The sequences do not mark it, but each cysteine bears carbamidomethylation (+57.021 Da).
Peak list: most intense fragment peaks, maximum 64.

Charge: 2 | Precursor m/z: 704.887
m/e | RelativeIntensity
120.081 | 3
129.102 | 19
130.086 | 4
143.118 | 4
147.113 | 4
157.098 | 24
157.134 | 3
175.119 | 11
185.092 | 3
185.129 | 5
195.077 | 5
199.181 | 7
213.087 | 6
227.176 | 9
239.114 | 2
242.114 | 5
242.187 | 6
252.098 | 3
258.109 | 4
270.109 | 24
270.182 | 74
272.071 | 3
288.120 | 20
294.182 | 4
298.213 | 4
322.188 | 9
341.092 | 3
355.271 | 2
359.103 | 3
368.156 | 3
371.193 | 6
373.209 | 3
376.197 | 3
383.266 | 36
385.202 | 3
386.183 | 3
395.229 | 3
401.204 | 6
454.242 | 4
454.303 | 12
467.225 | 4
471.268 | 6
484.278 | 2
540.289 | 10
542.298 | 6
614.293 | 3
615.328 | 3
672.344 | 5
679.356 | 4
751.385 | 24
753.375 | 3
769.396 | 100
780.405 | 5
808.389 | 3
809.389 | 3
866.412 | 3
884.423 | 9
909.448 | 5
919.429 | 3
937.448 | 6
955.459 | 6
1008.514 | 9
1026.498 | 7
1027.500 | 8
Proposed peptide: (carb)-LLLAADPGGSPAQR
P(correct): 0.99
Next best: none in contention
Calculated monoisotopic mass: 1407.7470 Da | Backbone bonds with an ion: 10 of 13 | Protein match: Alpha-tubulin N-acetyltransferase 1 (ATAT1, Q5SQI0) | Position in protein: 306-319 | Neutral mass: 1407.759 Da
What each peak is: 769.40: y8+, 270.18: b2+, 383.27: b3+, 270.11: int(DPG), 751.39: y8-H2O+, 157.10: b1+, 129.10: a1+, 454.30: b4+, 175.12: y1+, 540.29: y5-H2O+, 884.42: y9+, 227.18: int(LL), 1027.50: y11+ isotope, 199.18: int(LL-CO), 1026.50: y11+, 955.46: y10+, 371.19: int(LAAD), 213.09: int(DP), 937.45: y10-H2O+, 471.27: y4+, 242.19: a2+, 672.34: y7+, 185.13: int(LA), 242.11: int(GSP), 298.21: int(LLA), 467.23: int(PGGSPA), 454.24: y4-NH3+, 258.11: int(AAD), 157.13: int(LA-CO), 385.20: y8++, 376.20: y8-H2O++, 866.41: y9-H2O+, 185.09: int(SP), 615.33: y6+, 355.27: a3+

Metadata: The specimen is from Homo sapiens. The sample: clinical group: histologically normal; time: fetal; material: brain; extract: basic reversed-phase peptide fractionation; method: basic reversed-phase fractionation, LTQ Orbitrap Elite; fraction: 20. enzyme=trypsin. The technique used to fragment the peptides was HCD.